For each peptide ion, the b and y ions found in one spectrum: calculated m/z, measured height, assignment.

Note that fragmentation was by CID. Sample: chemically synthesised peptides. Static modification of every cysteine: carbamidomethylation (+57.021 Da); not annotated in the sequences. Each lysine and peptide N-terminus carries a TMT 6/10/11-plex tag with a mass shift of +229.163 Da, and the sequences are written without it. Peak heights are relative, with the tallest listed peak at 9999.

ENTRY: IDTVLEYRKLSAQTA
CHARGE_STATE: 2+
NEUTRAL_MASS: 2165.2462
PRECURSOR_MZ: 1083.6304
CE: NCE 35
343.25=278 [b1]
458.28=3610 [b2]
559.33=1666 [b3]
633.87=1111 [y9++]
658.40=2221 [b4]
698.39=278 [y10++]
754.94=555 [y11++]
771.48=1944 [b5]
788.98=2221 [b9++]
804.47=555 [y12++]
845.52=2500 [b10++]
854.99=8612 [y13++]
889.03=3056 [b11++]
900.52=4443 [b6]
912.51=1389 [y14++]
924.55=4167 [b12++]
947.57=1666 [y7]
988.58=9999 [b13++]
1039.11=5000 [b14++]
1063.59=833 [b7]
1103.67=1111 [y8]
1219.69=833 [b8]
1266.74=5834 [y9]
1395.78=1666 [y10]
1508.86=1944 [y11]
1607.93=555 [y12]
1690.03=278 [b10]
1708.98=2500 [y13]
1824.01=1111 [y14]
1848.10=278 [b12]
$$$$

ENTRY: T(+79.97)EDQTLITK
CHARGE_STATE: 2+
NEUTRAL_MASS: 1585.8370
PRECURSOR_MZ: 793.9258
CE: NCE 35
376.28=3501 [y1]
411.18=1700 [b1]
477.32=5097 [y2]
540.23=1200 [b2]
588.84=100 [y8++]
590.41=3798 [y3]
655.25=7797 [b3]
703.49=3000 [y4]
783.31=1300 [b4]
804.54=2199 [y5]
884.36=400 [b5]
932.60=9999 [y6]
997.44=700 [b6]
1047.62=3000 [y7]
1110.53=3000 [b7]
1176.67=4299 [y8]
1211.58=400 [b8]
$$$$

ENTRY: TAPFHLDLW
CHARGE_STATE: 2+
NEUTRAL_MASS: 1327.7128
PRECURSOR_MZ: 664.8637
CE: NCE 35
205.10=100 [y1]
318.18=100 [y2]
342.18=100 [y5++]
392.22=1200 [b5++]
402.26=200 [b2]
448.76=1000 [b6++]
499.31=100 [b3]
506.28=9999 [b7++]
546.29=300 [y4]
562.82=7201 [b8++]
646.38=1400 [b4]
683.35=200 [y5]
783.44=700 [b5]
896.52=300 [b6]
927.47=100 [y7]
1011.55=200 [b7]
1124.63=100 [b8]
$$$$